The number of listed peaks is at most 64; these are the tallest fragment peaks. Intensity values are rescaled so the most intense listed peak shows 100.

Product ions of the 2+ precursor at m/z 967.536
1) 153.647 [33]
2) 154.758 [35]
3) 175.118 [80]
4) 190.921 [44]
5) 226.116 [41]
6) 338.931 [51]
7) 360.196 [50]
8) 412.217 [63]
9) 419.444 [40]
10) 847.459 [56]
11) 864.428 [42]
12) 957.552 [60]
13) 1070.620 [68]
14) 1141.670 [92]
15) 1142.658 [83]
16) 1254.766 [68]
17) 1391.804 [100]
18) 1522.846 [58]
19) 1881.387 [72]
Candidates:
1. SPQVMHLALAMELKPLR (90%)
Calculated monoisotopic mass: 1933.0641 Da
Bond coverage: 7 of 16
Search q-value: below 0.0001
Protein: PIN domain-containing protein (NITMOv2_3173, A0A0K2GG26)
Order not shown by the fragments: S1-V4, A10-L16
Peak assignments:
175.118,y1 +R
957.552,y8
1070.620,y9 +L
1141.670,y10 +A
1254.766,y11 +L
1391.804,y12 +H
1522.846,y13 +M
412.217,b4
864.428,b8
226.116,internal PQ

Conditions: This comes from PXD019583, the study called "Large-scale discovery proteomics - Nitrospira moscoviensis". This sample is of Nitrospira moscoviensis origin. Conditions of this sample: run type: fraction series; strain: M-1; genome: NZ_CP011801.1; material: cells; medium: NOB mineral salts medium with nitrite; setting: membrane bioreactor, steady state; extract: soluble protein fraction, high pH reversed-phase fractionated; fraction: high pH fraction 8. Enzyme: trypsin. MS used: Q Exactive.